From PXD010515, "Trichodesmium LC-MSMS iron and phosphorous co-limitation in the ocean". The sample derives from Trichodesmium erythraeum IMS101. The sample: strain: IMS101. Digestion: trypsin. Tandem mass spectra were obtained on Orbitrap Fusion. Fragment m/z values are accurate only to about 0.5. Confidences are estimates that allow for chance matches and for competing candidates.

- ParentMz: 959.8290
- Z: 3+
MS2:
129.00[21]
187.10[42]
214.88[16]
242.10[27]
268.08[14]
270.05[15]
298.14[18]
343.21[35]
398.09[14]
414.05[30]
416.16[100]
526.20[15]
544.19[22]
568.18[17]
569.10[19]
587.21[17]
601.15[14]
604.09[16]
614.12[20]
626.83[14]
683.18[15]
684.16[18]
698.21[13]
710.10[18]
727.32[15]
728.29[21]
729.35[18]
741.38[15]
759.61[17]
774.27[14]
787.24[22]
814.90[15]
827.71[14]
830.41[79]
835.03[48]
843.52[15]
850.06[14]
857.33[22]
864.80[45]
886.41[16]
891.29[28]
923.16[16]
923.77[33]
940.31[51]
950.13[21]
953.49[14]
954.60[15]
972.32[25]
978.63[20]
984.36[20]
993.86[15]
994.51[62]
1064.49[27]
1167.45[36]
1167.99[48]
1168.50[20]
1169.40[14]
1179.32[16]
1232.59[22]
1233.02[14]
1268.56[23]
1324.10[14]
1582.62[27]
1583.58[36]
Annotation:
* 129.00 = y1-H2O
* 187.10 = a2
* 214.88 = b2
* 343.21 = b3
* 398.09 = y4-H2O
* 414.05 = b4
* 416.16 = y4
* 526.20 = y5-H2O
* 544.19 = y5
* 787.24 = y7
* 886.41 = y8
* 1167.99 = b20++
* 1232.59 = y21++
* 1268.56 = y22++
* 1582.62 = y14
Potential peptides:
1) TLQAIQYVQIHPNEVC[+57.0215]PVGWKPGDK: 90%
Formula: C130H201N35O37S
Monoisotopic mass: 2876.4643 Da
Precursor error: +0.3 ppm
Share of listed intensity explained: 29%
Bond coverage: 8 of 24
Source protein: thioredoxin-dependent peroxiredoxin (Tery_0235, Q119V1)
Organism: Trichodesmium erythraeum
Order not shown by the fragments: T1-L2, I5-H11, P12-P17, G19-W20, P22-K25